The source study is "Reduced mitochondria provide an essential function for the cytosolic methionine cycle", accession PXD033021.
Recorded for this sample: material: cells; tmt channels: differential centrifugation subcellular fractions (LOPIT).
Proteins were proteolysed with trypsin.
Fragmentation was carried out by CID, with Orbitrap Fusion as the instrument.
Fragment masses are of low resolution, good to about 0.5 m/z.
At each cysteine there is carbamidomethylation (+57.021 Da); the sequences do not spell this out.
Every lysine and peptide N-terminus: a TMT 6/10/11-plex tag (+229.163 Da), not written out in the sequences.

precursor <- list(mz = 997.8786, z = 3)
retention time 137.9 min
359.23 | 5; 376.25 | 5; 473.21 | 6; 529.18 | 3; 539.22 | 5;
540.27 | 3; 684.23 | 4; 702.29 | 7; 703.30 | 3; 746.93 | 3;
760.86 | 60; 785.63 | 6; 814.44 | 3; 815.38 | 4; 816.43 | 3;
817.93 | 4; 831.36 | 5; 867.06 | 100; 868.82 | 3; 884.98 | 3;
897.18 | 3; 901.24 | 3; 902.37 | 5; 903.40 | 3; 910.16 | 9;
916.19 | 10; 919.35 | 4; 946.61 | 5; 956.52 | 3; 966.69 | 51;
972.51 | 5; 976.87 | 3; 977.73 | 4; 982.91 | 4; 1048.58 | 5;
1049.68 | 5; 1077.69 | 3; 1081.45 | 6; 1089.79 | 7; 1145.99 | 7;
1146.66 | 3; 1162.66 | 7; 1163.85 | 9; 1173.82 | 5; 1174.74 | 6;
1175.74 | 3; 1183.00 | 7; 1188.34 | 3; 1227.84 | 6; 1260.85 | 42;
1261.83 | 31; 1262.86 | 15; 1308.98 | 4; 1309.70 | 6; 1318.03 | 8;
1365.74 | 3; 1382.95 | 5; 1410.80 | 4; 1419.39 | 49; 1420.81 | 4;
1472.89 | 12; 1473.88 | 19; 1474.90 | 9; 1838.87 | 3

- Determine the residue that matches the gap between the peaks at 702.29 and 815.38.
  A gap of 113.09 fits leucine or isoleucine (L/I), residue mass 113.08.

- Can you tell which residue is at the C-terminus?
  K (lysine).

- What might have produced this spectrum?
  ENPNFAFLKPDSPFNLYYK [secure, 99%]

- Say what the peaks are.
    376.25 y1
  702.29 y3
  815.38 y4
  1173.82 y7
  1260.85 y8
  1472.89 y10
  1081.45 y14 2+
  359.23 b1
  473.21 b2
  831.36 b5
  902.37 b6
  1049.68 b7
  1162.66 b8
  760.86 b9 2+
  910.16 b12 2+
  814.44 b5-NH3
  703.30 y3 13C
  903.40 b6 13C
  1261.83 y8 13C

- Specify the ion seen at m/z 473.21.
  The m/z 473.21 peak is b2, meaning the first 2 residues (EN), charge 1+.

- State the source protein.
  Splicing factor 3A subunit 1 (PAPYR_782, A0ABQ8UUG1), residues 47 to 65.

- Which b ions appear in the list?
  b1, b2, b5, b6, b7, b8, b9 and b12.